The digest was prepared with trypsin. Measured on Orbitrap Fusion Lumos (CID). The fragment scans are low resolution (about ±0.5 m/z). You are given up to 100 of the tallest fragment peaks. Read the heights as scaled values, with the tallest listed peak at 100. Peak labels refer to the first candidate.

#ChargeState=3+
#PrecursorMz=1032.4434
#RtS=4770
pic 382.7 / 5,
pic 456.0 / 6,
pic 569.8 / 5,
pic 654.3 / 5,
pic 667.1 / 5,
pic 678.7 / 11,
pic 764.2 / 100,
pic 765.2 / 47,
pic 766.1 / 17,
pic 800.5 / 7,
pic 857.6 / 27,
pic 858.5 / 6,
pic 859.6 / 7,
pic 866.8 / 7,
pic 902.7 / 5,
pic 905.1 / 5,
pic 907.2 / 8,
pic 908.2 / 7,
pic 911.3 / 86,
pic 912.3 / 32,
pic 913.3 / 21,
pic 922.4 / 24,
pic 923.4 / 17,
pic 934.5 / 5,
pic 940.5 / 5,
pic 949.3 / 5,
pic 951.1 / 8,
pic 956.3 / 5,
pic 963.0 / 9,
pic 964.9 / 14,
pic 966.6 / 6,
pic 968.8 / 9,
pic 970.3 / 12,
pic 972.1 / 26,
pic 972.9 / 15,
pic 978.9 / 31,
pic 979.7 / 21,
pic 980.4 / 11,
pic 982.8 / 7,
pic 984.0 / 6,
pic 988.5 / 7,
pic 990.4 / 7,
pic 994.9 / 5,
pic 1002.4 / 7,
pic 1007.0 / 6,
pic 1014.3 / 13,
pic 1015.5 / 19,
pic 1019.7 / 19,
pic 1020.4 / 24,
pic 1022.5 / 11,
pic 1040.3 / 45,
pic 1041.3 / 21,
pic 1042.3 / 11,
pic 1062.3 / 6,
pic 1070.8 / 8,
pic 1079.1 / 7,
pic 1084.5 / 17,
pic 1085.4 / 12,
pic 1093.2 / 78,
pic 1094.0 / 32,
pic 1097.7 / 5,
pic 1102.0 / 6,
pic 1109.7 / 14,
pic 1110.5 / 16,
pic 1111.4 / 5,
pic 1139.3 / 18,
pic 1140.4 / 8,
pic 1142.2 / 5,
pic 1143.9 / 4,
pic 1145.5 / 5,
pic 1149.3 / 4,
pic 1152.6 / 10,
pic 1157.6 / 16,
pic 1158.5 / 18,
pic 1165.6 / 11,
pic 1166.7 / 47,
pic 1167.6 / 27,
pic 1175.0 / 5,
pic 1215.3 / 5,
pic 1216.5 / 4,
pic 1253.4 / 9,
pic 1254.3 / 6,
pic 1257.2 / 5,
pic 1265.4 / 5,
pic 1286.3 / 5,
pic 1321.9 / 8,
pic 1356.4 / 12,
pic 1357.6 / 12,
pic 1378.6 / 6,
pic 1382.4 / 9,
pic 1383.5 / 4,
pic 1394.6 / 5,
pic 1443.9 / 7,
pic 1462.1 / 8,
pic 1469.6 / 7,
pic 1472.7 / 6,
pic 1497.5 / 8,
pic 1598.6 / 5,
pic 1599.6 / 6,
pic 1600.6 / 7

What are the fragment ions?
y6++ = 382.7, y5+ = 667.1, b11++ = 678.7, y6+ = 764.2, y6+ isotope = 765.2, b14++ = 857.6, y7+ = 911.3, y7+ isotope = 912.3, b16++ = 978.9, b17-H2O++ or b17-NH3++ = 1019.7, y8+ = 1040.3, y8+ isotope = 1041.3, b18++ = 1093.2, y9+ = 1139.3, y9+ isotope = 1140.4, b19-H2O++ = 1157.6, b19++ = 1166.7, y10+ = 1253.4, y10+ isotope = 1254.3, b21++ = 1265.4, y21++ = 1321.9, b11+ = 1356.4, b11+ isotope = 1357.6, y22++ = 1378.6, y11+ = 1382.4, y11+ isotope = 1383.5, b12+ = 1469.6, y12+ = 1497.5, b13+ = 1598.6, b13+ isotope = 1599.6

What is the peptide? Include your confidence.
- IPENALEC[+57.0215]HEYIEDENVEFPTC[+57.0215]C[+57.0215]AR - very strong

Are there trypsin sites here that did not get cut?
Missed sites: 0.